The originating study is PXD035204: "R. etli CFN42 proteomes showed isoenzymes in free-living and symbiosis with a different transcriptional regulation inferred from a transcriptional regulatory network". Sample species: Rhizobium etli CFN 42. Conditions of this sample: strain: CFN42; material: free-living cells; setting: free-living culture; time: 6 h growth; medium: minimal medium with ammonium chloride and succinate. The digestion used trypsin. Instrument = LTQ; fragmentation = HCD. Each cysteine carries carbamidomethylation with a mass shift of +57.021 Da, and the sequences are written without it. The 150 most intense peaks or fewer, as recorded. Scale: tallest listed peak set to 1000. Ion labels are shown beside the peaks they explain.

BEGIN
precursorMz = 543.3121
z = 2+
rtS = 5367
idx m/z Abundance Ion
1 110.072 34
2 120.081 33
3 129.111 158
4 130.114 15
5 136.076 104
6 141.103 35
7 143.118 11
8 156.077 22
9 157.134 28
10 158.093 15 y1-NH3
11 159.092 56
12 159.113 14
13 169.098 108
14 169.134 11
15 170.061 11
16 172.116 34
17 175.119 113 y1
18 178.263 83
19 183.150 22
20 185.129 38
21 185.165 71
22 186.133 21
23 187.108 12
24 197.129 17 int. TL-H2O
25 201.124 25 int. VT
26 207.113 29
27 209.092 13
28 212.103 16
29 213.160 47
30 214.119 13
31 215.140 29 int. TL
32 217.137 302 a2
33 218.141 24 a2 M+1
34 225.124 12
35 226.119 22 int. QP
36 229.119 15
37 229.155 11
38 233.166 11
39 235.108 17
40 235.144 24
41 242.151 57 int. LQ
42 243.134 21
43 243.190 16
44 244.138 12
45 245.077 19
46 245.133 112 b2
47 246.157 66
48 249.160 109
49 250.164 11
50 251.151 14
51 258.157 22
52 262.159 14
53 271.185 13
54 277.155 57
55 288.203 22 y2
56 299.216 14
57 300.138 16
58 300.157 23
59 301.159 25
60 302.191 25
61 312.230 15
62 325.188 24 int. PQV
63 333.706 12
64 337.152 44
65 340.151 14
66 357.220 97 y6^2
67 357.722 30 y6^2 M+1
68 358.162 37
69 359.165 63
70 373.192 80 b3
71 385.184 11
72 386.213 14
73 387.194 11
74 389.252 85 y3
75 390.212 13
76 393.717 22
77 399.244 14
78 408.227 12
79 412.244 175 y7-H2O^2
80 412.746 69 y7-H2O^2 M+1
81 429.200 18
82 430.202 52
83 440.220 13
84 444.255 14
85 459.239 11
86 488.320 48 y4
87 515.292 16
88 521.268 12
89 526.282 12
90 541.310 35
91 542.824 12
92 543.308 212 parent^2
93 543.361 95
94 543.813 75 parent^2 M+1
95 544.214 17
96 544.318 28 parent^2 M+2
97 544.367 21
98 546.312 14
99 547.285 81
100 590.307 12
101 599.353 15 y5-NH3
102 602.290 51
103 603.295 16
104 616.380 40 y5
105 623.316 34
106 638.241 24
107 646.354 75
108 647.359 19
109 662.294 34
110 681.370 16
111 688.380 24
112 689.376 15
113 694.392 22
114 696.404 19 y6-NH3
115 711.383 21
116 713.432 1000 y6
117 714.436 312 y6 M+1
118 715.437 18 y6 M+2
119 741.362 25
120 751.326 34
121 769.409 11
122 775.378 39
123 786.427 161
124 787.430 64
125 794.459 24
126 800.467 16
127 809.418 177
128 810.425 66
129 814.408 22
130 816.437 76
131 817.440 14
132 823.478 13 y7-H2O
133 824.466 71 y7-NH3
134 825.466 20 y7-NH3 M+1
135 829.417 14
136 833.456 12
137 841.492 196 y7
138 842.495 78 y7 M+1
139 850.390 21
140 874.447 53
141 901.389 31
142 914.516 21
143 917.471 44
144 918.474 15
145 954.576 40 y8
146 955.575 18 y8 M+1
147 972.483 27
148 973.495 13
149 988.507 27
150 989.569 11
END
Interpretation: MLQPQVTLR, 99%
Formula: C47H84N14O13S
Theoretical neutral mass: 1084.6063 Da
Error: +3.1 ppm
Explained intensity: 49%
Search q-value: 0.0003
Protein: Ribonuclease E (rne, Q2K9P2)
Residues: 457-465
Species: Rhizobium etli
Precursor neutral mass: 1084.610 Da
Residues whose order the peaks leave open: none
Probable second peptide in the scan: LYYVSVDAR, charge 2, m/z 543.29; its peaks: 246.157: y2, 277.155: b2, 440.220: b3, 547.285: y5, 646.354: y6, 809.418: y7, 972.483: y8